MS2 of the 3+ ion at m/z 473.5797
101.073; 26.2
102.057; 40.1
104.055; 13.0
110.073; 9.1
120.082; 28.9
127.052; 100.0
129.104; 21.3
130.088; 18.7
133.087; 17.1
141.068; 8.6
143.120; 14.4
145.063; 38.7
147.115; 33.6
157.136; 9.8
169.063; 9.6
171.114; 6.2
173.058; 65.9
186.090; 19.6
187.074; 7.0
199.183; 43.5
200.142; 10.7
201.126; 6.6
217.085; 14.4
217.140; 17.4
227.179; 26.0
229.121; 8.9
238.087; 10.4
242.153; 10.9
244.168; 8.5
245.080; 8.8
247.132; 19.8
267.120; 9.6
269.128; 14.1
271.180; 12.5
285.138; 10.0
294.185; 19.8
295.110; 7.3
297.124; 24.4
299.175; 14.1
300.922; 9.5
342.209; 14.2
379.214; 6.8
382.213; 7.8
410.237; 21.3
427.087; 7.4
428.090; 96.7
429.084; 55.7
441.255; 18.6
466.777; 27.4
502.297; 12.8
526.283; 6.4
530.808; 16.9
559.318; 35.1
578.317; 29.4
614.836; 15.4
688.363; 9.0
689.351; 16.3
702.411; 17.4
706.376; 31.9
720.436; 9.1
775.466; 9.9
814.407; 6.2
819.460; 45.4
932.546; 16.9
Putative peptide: GDEGGALLQHFFK, high
Mods: none
Calculated monoisotopic mass: 1417.6990 Da
Error: +12.9 ppm
Share of listed intensity explained: 49%
Backbone bonds with an ion: 11 of 12
Source protein: tRNA-specific adenosine deaminase (tadA, A0A9Q3SX06)
Species: Leuconostoc gasicomitatum
Residues the ladder does not order: G1-D2
Ion assignments:
101.07: imm. Q
102.06: imm. E
110.07: imm. H
120.08: imm. F
129.10: y1-H2O
130.09: y1-NH3
145.06: a2
147.12: y1
173.06: b2
186.09: internal GGA
242.15: internal GAL
294.19: y2
299.18: internal GGAL
379.21: internal LQH
410.24: y6++
441.26: y3
466.78: y7++
502.30: y8++
526.28: internal LQHF
530.81: y9++
559.32: y10++
578.32: y4
614.84: y11-H2O++
689.35: y5-NH3
706.38: y5
819.46: y6
932.55: y7

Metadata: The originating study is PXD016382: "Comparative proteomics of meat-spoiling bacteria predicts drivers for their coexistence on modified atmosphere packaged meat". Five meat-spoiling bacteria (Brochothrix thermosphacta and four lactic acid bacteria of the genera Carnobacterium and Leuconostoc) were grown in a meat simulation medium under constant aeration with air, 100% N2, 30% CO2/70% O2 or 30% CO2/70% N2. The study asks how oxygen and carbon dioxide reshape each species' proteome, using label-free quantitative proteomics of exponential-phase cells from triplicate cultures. Sample conditions: material: bacterial cells; medium: meat simulation medium; time: exponential growth phase. Cleaved with trypsin. The measurements used Q Exactive HF-X as the mass spectrometer and HCD for fragmentation.